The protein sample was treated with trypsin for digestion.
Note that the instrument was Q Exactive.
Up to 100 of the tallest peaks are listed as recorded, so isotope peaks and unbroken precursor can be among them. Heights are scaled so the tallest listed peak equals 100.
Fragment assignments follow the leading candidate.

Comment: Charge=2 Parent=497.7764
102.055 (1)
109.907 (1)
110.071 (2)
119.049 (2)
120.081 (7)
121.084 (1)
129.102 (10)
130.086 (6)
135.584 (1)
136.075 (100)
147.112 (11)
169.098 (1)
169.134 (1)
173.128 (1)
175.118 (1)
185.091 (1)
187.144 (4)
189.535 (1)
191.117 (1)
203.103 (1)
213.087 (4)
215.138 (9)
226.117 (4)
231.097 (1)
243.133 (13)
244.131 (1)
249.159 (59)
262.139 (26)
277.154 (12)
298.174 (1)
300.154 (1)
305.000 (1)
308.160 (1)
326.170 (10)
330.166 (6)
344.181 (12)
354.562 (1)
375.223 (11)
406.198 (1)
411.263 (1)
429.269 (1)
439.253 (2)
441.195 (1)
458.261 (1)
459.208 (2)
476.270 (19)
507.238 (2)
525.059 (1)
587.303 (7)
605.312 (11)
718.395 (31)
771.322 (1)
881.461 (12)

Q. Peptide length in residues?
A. The peptide has 8 residues.

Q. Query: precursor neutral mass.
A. 993.538 Da, which is the difference m/z − 1.00728 multiplied by 2.

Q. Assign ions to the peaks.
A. 102.055 -> E immonium, 129.102 -> y1-H2O, 130.086 -> y1-NH3, 136.075 -> Y immonium, 147.112 -> y1, 187.144 -> int. TL-CO, 203.103 -> int. ET-CO, 213.087 -> int. ET-H2O, 215.138 -> int. TL, 231.097 -> int. ET, 243.133 -> int. LE, 244.131 -> y2-H2O, 249.159 -> a2, 262.139 -> y2, 277.154 -> b2, 326.170 -> int. LET-H2O, 330.166 -> int. TLD, 344.181 -> int. LET, 375.223 -> y3, 406.198 -> int. YLE, 458.261 -> y4-H2O, 459.208 -> int. ETLD, 476.270 -> y4, 587.303 -> y5-H2O, 605.312 -> y5, 718.395 -> y6, 881.461 -> y7

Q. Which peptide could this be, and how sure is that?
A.
1. LYLETLDK [very high, 99%]